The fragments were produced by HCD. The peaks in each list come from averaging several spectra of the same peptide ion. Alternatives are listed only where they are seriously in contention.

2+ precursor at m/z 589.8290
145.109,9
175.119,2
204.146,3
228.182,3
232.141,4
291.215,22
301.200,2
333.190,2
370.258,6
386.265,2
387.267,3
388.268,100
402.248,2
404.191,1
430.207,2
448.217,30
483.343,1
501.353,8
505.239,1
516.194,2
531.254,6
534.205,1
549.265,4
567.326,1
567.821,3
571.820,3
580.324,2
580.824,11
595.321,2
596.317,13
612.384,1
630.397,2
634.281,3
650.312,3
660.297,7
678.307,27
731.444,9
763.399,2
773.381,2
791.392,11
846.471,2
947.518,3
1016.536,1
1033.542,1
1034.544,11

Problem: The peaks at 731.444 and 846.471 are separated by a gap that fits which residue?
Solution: Delta = 115.027; match: aspartate (D) (residue mass 115.027).

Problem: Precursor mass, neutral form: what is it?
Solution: Result 1177.643 Da; calc: (m/z − 1.00728) × 2.

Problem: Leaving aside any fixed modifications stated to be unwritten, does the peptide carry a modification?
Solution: Reportable modification: yes; an iTRAQ 4-plex tag on the N-terminus and an iTRAQ 4-plex tag on K8.

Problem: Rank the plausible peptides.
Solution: (+144.10)-STDTEIPK(+144.10)
P(correct): 0.99

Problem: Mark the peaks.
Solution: 388.268: y2, 448.217: b3, 678.307: b5, 291.215: y1, 580.824: precursor-H2O++, 791.392: b6, 731.444: y5, 145.109: whole tag, 501.353: y3, 660.297: b5-H2O, 370.258: y2-H2O, 531.254: b4-H2O, 232.141: b1, 549.265: b4, 650.312: a5, 947.518: y7, 204.146: a1, 630.397: y4, 846.471: y6, 333.190: b2, 763.399: a6, 430.207: b3-H2O, 773.381: b6-H2O, 612.384: y4-H2O, 483.343: y3-H2O